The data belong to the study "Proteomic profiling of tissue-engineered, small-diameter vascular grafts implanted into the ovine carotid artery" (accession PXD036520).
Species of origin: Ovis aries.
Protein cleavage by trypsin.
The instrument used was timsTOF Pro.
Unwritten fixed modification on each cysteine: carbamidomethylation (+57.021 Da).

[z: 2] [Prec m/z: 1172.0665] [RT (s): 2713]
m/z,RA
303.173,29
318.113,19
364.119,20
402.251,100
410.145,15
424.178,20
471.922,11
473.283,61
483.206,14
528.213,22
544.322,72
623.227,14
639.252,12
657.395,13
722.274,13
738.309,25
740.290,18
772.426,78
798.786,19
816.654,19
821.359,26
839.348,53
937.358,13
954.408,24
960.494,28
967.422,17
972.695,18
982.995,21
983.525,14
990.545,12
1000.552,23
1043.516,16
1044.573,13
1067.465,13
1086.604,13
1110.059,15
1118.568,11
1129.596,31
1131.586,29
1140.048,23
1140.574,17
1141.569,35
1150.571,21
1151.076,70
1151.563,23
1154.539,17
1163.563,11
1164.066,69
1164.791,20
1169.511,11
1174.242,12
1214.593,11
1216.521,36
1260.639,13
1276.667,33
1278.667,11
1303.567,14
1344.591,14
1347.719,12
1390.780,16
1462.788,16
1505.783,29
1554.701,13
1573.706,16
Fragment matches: 303.173 = y2, 402.251 = y3, 473.283 = y4, 544.322 = y5, 657.395 = y6, 772.426 = y7, 1000.552 = y9, 1129.596 = y10, 1276.667 = y11, 364.119 = b3, 639.252 = b5, 740.290 = b6, 839.348 = b7, 1067.465 = b9, 983.525 = y9-NH3, 722.274 = b6-H2O, 821.359 = b7-H2O, 937.358 = b8-NH3, 1554.701 = b13-NH3, 1163.563 = p-NH3²⁺
ID: TDM(+15.99)FQTVDLFEGK(+43.01)DLAAVQR
Probability: 90%
Runners-up: none
Chemical formula: C101H159N27O35S
Calculated monoisotopic mass: 2342.1213 Da
Share of listed intensity explained: 42%
Cleavages seen: 13 of 19
Stretches of unproven order: T1-M3, F4-Q5, D8-L9, G12-K13, Q19-R20